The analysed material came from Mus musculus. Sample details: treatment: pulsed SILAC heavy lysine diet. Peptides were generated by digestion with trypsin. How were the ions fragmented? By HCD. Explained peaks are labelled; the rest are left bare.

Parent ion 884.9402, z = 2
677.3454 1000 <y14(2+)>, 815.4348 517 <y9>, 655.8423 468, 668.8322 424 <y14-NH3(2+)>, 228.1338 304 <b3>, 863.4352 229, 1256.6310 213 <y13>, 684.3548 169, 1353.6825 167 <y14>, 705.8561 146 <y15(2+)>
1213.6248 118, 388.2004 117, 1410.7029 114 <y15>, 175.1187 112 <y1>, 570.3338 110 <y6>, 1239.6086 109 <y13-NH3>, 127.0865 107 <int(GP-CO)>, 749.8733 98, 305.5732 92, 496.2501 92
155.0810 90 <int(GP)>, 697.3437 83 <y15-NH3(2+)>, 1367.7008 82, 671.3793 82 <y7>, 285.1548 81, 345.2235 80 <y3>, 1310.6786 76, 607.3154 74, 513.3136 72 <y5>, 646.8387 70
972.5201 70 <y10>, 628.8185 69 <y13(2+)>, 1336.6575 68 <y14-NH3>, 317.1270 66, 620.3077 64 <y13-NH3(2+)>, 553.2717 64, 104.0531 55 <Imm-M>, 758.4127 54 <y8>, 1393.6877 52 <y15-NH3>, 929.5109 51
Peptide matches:
* AGVMGPP[Oxidation]GNR[Deamidated]GSTGPAGIR	0.90
Modified residues: oxidation on P7 and citrullination on R10; Chemical formula: C72H121N25O25S; Error: -1.6 ppm; Backbone bonds with an ion: 12 of 18; From protein: Collagen alpha-2(I) chain (Col1a2, Q01149); Precursor neutral mass: 1767.866 Da